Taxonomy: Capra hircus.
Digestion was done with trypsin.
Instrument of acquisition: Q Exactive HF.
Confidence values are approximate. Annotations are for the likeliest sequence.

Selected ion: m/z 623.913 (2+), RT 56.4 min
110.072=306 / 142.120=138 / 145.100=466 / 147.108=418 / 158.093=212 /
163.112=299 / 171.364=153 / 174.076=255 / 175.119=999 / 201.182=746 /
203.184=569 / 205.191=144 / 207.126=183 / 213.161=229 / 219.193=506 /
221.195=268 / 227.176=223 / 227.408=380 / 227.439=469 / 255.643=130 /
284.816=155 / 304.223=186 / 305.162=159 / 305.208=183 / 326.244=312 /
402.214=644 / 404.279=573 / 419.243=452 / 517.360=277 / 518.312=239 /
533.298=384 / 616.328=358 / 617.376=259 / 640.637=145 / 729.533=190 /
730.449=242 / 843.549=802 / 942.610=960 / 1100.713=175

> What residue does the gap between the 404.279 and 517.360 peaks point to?
The gap is 113.081, which matches leucine or isoleucine (L/I), residue mass 113.084.

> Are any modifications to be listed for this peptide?
Affirmative: an iTRAQ 8-plex tag on the N-terminus.

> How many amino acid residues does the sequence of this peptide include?
Residues: 8.

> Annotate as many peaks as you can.
- 158.093: y1-NH3+
- 175.119: y1+
- 305.162: y2-NH3+
- 326.244: LIV internal
- 402.214: y3-NH3+
- 404.279: b1+
- 419.243: y3+
- 517.360: b2+
- 518.312: y4+
- 617.376: y5+
- 730.449: y6+
- 843.549: y7+

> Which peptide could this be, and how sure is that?
(+304.21)-VLIVVPFR 99%

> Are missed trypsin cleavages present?
Zero.

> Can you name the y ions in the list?
y1, y3, y4, y5, y6 and y7.

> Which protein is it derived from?
U3 small nucleolar RNA-associated protein 25 homolog (UTP25, A0A452FKV3), residues 354 to 361.